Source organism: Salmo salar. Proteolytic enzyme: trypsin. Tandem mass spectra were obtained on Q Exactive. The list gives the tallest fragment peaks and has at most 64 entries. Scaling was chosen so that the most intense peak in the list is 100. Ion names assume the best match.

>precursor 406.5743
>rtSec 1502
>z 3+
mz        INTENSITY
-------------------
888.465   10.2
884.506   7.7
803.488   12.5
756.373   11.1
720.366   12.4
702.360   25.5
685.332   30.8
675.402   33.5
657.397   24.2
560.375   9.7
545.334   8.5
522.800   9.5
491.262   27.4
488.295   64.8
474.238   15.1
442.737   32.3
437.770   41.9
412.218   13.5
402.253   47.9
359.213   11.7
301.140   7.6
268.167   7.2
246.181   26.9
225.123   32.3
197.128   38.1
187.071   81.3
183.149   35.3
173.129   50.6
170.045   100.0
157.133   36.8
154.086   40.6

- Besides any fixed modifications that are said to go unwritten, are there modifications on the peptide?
  Yes, this peptide has acetylation on the N-terminus.

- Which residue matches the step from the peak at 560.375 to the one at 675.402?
  A residue mass of 115.027, that of aspartate (D), matches the observed gap of 115.027.

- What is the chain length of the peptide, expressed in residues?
  11 residues in total.

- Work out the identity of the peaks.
  y3++ (173.129), b2-H2O (225.123), y2 (246.181), y7++ (402.253), y8++ (437.770), y9++ (488.295), y5 (560.375), y6-H2O (657.397), y6 (675.402)

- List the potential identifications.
  (ac)-SLTAKDKSVVK
Certainty: very strong

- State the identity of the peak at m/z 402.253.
  The ion observed at m/z 402.253 is y7++. It represents the last 7 residues (KDKSVVK), charge 2+.

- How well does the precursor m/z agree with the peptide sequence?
  We calculate m/z 406.5748, so the error is -1.3 ppm.

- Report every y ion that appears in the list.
  y2, y3, y5, y6, y7, y8 and y9.